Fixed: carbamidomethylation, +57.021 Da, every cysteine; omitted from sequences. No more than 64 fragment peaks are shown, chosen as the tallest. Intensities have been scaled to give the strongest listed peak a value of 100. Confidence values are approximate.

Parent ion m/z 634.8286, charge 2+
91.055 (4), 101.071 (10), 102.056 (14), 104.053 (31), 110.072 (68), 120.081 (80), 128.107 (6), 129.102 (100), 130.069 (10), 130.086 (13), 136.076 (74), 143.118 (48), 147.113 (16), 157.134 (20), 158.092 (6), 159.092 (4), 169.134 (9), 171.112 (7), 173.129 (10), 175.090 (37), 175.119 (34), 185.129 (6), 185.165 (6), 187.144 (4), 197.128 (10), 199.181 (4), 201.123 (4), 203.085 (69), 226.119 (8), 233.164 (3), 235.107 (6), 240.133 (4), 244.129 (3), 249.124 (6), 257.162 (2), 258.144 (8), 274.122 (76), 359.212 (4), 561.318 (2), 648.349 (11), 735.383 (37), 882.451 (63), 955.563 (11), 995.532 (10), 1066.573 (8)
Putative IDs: {"MAAIFSSAIMAR": 0.99}
Modified residues: none
Molecular formula: C55H93N15O15S2
Theoretical neutral mass: 1267.6417 Da
Precursor mass error: +0.7 ppm
Matched intensity: 51%
Bonds covered: 7 of 11
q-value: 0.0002
Order not fixed by the main ion series: M1-A2, A8-A11
Matched peaks: y1 (175.119), y5 (561.318), y6 (648.349), y7 (735.383), y8 (882.451), y9 (995.532), y10 (1066.573), b2 (203.085), b3 (274.122), y1-NH3 (158.092), a2 (175.090), AI-CO internal (157.134), AI internal (185.129), FS internal (235.107), immonium M (104.053), immonium F (120.081)

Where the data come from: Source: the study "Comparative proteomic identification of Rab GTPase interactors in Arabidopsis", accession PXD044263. The sample was obtained from Arabidopsis thaliana. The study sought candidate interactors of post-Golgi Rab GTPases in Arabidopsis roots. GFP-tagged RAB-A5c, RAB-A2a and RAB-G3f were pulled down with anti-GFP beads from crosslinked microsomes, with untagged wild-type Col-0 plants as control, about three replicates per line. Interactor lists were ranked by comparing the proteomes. Protein cleavage by trypsin. Run on Q Exactive.